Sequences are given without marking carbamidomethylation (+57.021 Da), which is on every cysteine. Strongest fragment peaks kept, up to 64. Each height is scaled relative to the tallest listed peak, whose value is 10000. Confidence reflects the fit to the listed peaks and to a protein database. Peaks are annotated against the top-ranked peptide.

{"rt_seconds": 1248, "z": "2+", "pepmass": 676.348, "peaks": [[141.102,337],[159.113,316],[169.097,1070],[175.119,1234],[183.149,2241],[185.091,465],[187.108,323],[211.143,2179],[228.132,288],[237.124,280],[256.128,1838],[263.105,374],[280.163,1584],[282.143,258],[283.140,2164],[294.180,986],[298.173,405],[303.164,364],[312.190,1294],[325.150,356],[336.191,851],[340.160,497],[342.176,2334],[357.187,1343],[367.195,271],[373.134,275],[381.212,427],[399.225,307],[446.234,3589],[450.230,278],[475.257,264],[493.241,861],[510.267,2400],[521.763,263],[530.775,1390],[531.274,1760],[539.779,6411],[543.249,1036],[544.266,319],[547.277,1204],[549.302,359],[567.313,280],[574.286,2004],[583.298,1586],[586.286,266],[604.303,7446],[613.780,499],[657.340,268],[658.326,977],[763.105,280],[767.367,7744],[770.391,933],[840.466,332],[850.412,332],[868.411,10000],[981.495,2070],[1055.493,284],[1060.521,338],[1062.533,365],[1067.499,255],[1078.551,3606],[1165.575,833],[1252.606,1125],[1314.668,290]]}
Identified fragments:
- y1+ +R, 175.119
- y4+ +PSS, 446.234
- y5+ +T, 547.277
- y6+ +G, 604.303
- y7+ +Y, 767.367
- y8+ +T, 868.411
- y9+ +L, 981.495
- y10+ +P, 1078.551
- y10++, 539.779
- y11+ +S, 1165.575
- y11++, 583.298
- y12+ +S, 1252.606
- b2+ +VS, 187.108
- y6-H2O+, 586.286
- y8-H2O+, 850.412
- y10-H2O++, 530.775
- y11-H2O++, 574.286
- b2-H2O+, 169.097
- b3-H2O+, 256.128
- b6-H2O+, 567.313
- a2+, 159.113
- int(PL-CO), 183.149
- int(SP), 185.091
- int(PL), 211.143
- int(SPL-H2O), 280.163
- int(PLT-H2O), 294.180
- int(SPL), 298.173
- int(PLT), 312.190
- int(SPLT), 399.225
- int(PLTY), 475.257
- y10-H2O++ iso1, 531.274
Possible peptides: {"VSSPLTYGTPSSR": 0.99}
Modifications: none
Calculated mass: 1350.6779 Da
Intensity explained: 76%
Bonds covered: 10 of 12
From protein: DNA replication licensing factor MCM4 (MCM4, P33991)
Location: 86-98
Protein's organism: Homo sapiens
Measured neutral mass: 1350.681 Da

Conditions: The origin of the sample is Homo sapiens. Conditions of this sample: run type: fraction series; strain: Jurkat; material: cell lysate; extract: ubiquitinated peptides (COFRADIC enrichment); method: Q Exactive. Acquired with HCD fragmentation.